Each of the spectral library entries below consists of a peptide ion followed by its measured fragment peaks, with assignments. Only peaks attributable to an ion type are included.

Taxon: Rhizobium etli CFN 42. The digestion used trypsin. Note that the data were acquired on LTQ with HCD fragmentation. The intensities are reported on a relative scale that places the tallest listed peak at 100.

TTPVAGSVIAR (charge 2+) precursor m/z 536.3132
175.1088; 15 (a2) / 175.1199; 18 (y1) / 203.1037; 13 (b2) / 246.1574; 6 (y2) / 435.2661; 74 (y9++) /
545.3471; 4 (y5) / 602.3651; 28 (y6) / 673.4026; 100 (y7) / 772.4723; 23 (y8) / 869.5248; 53 (y9)
ID confidence: high, 99%

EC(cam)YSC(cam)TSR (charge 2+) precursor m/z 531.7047
133.0438; 2 (immonium C(cam)) / 136.0765; 42 (immonium Y) / 175.1199; 8 (y1) / 223.1089; 6 (int(YS-CO)) / 233.0935; 1 (int(YS-H2O)) /
245.1257; 1 (y2-NH3) / 251.1040; 5 (int(YS)) / 262.0869; 5 (a2) / 262.1196; 1 (y4++) / 262.1524; 11 (y2) /
272.0714; 37 (b2-H2O) / 290.0821; 15 (b2) / 296.1079; 5 (int(C(cam)Y-CO)) / 305.6353; 1 (y5++) / 324.1023; 1 (int(C(cam)Y)) /
345.1899; 1 (y3-H2O) / 346.1743; 2 (y3-NH3) / 363.2006; 20 (y3) / 378.1633; 2 (y6-H2O++) / 387.1678; 5 (y6++) /
393.1247; 1 (int(C(cam)YS-H2O)) / 411.1349; 1 (int(C(cam)YS)) / 435.1355; 8 (b3-H2O) / 458.1781; 2 (y7-H2O++) / 467.1837; 4 (y7++) /
505.2196; 1 (y4-H2O) / 506.2043; 2 (y4-NH3) / 522.1677; 5 (b4-H2O) / 523.2318; 36 (y4) / 592.2539; 4 (y5-H2O) /
593.2403; 2 (y5-NH3) / 610.2642; 99 (y5) / 755.3184; 5 (y6-H2O) / 773.3282; 100 (y6) / 933.3597; 3 (y7)
ID confidence: high, 99%